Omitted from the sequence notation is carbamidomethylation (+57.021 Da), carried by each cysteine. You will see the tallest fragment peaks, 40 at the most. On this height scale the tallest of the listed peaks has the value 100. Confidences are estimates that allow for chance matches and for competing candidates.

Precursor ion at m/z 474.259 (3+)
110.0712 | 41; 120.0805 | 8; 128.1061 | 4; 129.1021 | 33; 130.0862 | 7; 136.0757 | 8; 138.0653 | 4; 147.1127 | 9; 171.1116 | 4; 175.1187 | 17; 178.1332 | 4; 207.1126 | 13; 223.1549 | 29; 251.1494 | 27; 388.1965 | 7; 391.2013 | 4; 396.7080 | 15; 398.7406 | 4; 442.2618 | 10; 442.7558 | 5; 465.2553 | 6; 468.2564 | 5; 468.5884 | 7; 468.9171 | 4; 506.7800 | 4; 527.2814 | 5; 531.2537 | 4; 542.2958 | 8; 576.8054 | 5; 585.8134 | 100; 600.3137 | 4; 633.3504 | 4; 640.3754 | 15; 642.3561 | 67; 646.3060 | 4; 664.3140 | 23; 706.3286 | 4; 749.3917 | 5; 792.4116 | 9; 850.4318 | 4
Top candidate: HLSASERPLSPAR
Confidence in the match: 99%
Competing matches: none
PTMs: none
Calculated mass: 1419.7583 Da
Intensity explained: 65%
Explained peaks:
110.0712 | 41 [imm(H)]; 120.0805 | 8 [n/a]; 128.1061 | 4 [n/a]; 129.1021 | 33 [n/a]; 130.0862 | 7 [n/a]; 136.0757 | 8 [n/a]; 138.0653 | 4 [n/a]; 147.1127 | 9 [n/a]; 171.1116 | 4 [n/a]; 175.1187 | 17 [y1]; 178.1332 | 4 [n/a]; 207.1126 | 13 [y4-17^2]; 223.1549 | 29 [a2]; 251.1494 | 27 [b2]; 388.1965 | 7 [n/a]; 391.2013 | 4 [b7^2]; 396.7080 | 15 [n/a]; 398.7406 | 4 [y7^2]; 442.2618 | 10 [n/a]; 442.7558 | 5 [n/a]; 465.2553 | 6 [n/a]; 468.2564 | 5 [p-18^3]; 468.5884 | 7 [p-17^3]; 468.9171 | 4 [n/a]; 506.7800 | 4 [y9^2]; 527.2814 | 5 [n/a]; 531.2537 | 4 [n/a]; 542.2958 | 8 [y10^2]; 576.8054 | 5 [y11-18^2]; 585.8134 | 100 [y11^2]; 600.3137 | 4 [n/a]; 633.3504 | 4 [y12-18^2]; 640.3754 | 15 [y6]; 642.3561 | 67 [y12^2]; 646.3060 | 4 [n/a]; 664.3140 | 23 [n/a]; 706.3286 | 4 [n/a]; 749.3917 | 5 [n/a]; 792.4116 | 9 [n/a]; 850.4318 | 4 [n/a]

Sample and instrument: Tandem mass spectra were obtained by HCD. Origin: chemical peptide synthesis.